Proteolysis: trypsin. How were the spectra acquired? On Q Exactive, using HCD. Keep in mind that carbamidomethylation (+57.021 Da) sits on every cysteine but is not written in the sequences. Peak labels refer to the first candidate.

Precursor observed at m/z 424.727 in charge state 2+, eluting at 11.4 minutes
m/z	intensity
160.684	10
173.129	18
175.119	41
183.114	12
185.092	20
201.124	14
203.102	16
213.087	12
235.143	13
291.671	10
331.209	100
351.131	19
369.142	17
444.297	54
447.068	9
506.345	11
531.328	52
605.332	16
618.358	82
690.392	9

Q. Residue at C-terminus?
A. Arginine [R].

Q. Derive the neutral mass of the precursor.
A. The calculation (m/z − 1.00728) × 2 returns 847.439 Da.

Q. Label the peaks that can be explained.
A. [(173.129, "int SL-CO"), (175.119, "y1+"), (183.114, "int SL-H2O"), (201.124, "int SL"), (203.102, "a2+"), (213.087, "b2-H2O+"), (331.209, "y3+"), (444.297, "y4+"), (531.328, "y5+"), (618.358, "y6+")]

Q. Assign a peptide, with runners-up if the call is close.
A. ETSSLGVR, 99%

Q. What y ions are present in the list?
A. y1, y3, y4, y5 and y6.

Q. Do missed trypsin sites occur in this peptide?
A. There are none.

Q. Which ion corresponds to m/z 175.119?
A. The m/z 175.119 peak is y1+, meaning the last residue (R), charge 1+.

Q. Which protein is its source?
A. ubiquitinyl hydrolase 1 (LOC104212991, A0A1U7UXA1, Nicotiana sylvestris), residues 151 to 158 (not unique: other genes encoding it, 2).